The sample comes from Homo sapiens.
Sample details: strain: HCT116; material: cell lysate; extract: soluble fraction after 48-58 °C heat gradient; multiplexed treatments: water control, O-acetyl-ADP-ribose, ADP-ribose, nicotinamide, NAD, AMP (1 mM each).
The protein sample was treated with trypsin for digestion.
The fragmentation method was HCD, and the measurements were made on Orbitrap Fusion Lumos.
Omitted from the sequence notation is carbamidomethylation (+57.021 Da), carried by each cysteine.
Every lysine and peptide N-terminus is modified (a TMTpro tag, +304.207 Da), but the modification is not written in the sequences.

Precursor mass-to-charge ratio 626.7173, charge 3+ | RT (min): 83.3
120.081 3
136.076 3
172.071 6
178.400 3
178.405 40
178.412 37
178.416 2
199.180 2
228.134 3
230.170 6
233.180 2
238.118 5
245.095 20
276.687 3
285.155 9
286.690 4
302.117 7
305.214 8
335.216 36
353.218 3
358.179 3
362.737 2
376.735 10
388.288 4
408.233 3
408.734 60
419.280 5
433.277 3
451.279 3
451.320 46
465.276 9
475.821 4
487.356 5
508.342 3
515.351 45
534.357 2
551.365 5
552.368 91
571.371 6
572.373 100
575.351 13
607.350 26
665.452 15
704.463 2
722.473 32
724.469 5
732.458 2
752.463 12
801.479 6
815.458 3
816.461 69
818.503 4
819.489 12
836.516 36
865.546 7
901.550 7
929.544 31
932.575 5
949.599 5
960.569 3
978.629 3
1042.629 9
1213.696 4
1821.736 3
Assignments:
y1: 451.32
y2: 552.37
y2++: 276.69
y3: 665.45
y4: 722.47
y5: 836.52
y6: 949.60
b2: 515.35
b3: 572.37
b5: 816.46
b6: 929.54
b7: 1042.63
b9: 1213.70
y2-H2O: 534.36
y4-H2O: 704.46
y5-H2O: 818.50
y5-NH3: 819.49
y6-NH3: 932.58
b5-CH4SO: 752.46
b6-CH4SO: 865.55
b7-CH4SO: 978.63
a2: 487.36
a6: 901.55
int NG: 172.07
int LN: 228.13
int PM[Oxidation]: 245.10
int LNG: 285.16
int GPM[Oxidation]: 302.12
int PM[Oxidation]L: 358.18
cleaved tag: 305.21
Best match: PLGPM[Oxidation]LLNGLTK
Confidence in the match: secure
Modifications: oxidation on M5
Theoretical neutral mass: 1877.1305 Da
Share of listed intensity explained: 65%
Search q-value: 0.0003
Organism: Homo sapiens